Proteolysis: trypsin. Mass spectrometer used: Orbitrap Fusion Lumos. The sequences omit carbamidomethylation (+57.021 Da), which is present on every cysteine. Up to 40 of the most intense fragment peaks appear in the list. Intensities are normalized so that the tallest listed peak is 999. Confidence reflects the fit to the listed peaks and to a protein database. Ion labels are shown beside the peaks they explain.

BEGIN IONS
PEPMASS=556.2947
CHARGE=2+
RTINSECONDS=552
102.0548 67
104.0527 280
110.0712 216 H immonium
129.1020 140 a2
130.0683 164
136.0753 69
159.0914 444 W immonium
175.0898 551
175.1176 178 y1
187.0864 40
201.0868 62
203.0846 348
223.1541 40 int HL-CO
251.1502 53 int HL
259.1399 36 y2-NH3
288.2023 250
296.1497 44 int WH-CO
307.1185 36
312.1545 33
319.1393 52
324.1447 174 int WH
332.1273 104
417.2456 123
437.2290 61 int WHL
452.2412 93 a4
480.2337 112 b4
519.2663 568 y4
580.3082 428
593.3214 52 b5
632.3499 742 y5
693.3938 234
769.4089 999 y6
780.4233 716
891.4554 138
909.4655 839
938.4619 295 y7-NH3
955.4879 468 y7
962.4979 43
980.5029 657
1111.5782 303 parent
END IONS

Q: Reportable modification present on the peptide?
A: No, none to report.

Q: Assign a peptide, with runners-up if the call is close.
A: GVWHLGWTR
Confidence: secure

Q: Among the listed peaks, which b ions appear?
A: b4 and b5.

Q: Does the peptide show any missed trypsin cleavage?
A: Zero.

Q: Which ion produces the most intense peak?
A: m/z 769.4089: y6, the last 6 residues (HLGWTR), charge 1+.

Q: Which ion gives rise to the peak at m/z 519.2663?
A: mz=519.2663; ion=y4; description=the last 4 residues (GWTR), charge 1+